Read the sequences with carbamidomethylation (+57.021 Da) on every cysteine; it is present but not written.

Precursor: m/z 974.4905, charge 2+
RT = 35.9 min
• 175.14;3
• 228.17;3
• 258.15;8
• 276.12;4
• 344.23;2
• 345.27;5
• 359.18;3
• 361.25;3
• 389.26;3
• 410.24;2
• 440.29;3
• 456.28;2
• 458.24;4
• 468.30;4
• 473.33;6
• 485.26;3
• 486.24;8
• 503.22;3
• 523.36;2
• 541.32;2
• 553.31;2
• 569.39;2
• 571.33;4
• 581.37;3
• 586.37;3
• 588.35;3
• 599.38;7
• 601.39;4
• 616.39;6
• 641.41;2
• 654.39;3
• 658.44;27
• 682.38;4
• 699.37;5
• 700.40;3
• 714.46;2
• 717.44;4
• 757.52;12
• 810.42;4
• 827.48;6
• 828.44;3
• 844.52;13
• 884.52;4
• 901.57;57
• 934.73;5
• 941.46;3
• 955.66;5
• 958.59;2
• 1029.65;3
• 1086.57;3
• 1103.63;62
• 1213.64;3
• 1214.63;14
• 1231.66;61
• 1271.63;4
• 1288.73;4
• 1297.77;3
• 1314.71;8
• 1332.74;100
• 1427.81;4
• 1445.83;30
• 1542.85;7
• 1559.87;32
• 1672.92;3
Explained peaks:
  175.14 y(1)
  345.27 y(3)
  473.33 y(4)
  601.39 y(5)
  658.44 y(6)
  757.52 y(7)
  844.52 y(8)
  901.57 y(9)
  1103.63 y(11)
  1231.66 y(12)
  1332.74 y(13)
  1445.83 y(14)
  1559.87 y(15)
  1672.92 y(16)
  276.12 b(3)
  389.26 b(4)
  503.22 b(5)
  616.39 b(6)
  717.44 b(7)
  456.28 y(4)-NH3
  641.41 y(6)-NH3
  884.52 y(9)-NH3
  1213.64 y(12)-H2O
  1214.63 y(12)-NH3
  1314.71 y(13)-H2O
  1427.81 y(14)-H2O
  1542.85 y(15)-NH3
  258.15 b(3)-H2O
  485.26 b(5)-H2O
  486.24 b(5)-NH3
  599.38 b(6)-NH3
  699.37 b(7)-H2O
  958.59 b(9)-H2O
  1029.65 b(10)-H2O
  361.25 a(4)
  588.35 a(6)
Proposed peptides:
#1 GSMLNLTQMAGSVGQQAVR 99%
Mods: none | Calculated monoisotopic mass: 1946.9666 Da | Precursor mass error: -0.1 ppm | Explained intensity: 85% | Bonds covered: 14 of 18 | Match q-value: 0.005 | Precursor neutral mass: 1946.966 Da

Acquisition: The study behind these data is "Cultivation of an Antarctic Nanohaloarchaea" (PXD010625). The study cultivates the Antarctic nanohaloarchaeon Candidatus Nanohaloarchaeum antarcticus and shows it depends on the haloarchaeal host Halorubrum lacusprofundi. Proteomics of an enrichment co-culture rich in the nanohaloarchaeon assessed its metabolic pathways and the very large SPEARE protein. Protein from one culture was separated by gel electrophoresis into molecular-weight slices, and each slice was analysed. Sample conditions: run type: fraction series; organism: Candidatus Nanohaloarchaeum antarcticus with Halorubrum lacusprofundi (enrichment co-culture); material: cells (whole cell protein extract); extract: SDS-PAGE gel slice, in-gel trypsin digest; fraction: gel slice 95-175 kDa. The sample was digested using trypsin. Spectra from Orbitrap Fusion Lumos. Fragment tolerance: 0.5 m/z.